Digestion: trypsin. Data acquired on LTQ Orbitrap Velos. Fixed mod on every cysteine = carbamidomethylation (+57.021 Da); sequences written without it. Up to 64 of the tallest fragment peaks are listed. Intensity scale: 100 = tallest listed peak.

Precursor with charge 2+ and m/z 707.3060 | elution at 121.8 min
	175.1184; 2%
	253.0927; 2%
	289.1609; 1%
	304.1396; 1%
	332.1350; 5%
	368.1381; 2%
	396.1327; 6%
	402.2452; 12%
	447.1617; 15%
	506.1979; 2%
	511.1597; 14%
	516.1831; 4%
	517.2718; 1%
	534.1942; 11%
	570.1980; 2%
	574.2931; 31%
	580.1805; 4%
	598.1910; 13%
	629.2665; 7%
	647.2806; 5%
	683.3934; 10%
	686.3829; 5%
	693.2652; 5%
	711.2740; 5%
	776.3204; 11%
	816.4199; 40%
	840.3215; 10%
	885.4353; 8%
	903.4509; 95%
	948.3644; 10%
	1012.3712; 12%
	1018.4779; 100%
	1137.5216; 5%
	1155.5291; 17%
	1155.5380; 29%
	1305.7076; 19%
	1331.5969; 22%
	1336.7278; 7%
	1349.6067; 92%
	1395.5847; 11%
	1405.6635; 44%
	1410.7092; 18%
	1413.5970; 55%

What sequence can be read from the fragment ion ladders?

Precursor neutral mass is 1412.597 Da (m/z 707.3060, charge state 2+).

In the y series, reading runs from the C-terminus and begins at water plus a proton (19.018):
y1 175.1184: +156.1006 = R
y2 289.1609: +114.0425 = N
y3 402.2452: +113.0843 = L/I
y4 517.2718: +115.0266 = D
y5 574.2931: +57.0213 = G
y7 816.4199: +242.1268 = a gap that fits E + L/I, or K + N (order open)
y8 903.4509: +87.0310 = S
y9 1018.4779: +115.0270 = D
y10 1155.5380: +137.0601 = H
Difference between MH+ and the last y ion: 258.07 = a gap consistent with E + E

b fragments, read from the N-terminus, starting with one proton (1.007):
b? 396.1327: +395.1254 = an unassigned stretch
b? 511.1597: +115.0270 = D
b? 598.1910: +87.0313 = S
b? 711.2740: +113.0830 = L/I
b? 840.3215: +129.0475 = E
b? 1012.3712: +172.0497 = a gap that fits D + G (order open)
Spacing between the final b ion and MH+ minus water: 383.22 = an unassigned stretch

What the steps support is {258.07}HDSLEGDLNR; they leave the rest open. L stands for leucine or isoleucine, which have the same mass.

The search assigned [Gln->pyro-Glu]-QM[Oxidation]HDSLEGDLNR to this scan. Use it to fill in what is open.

258.07 = [Gln->pyro-Glu]-QM[Oxidation] (calculated 258.067)
Peptide mass: 1412.599 Da (calculated).

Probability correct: 0.99
Fragment matches: 1018.48: y9 | 903.45: y8 | 1413.60: p | 816.42: y7 | 574.29: y5 | 1155.54: y10 | 447.16: b4-CH4SO | 511.16: b4 | 598.19: b5 | 402.25: y3 | 1012.37: b9 | 534.19: b5-CH4SO | 776.32: b7-CH4SO | 948.36: b9-CH4SO | 840.32: b7 | 885.44: y8-H2O | 396.13: b3 | 332.14: b3-CH4SO | 711.27: b6 | 693.27: b6-H2O | 647.28: b6-CH4SO | 1137.52: y10-H2O | 580.18: b5-H2O | 368.14: a3 | 570.20: a5 | 175.12: y1 | 253.09: int HD | 517.27: y4 | 289.16: y2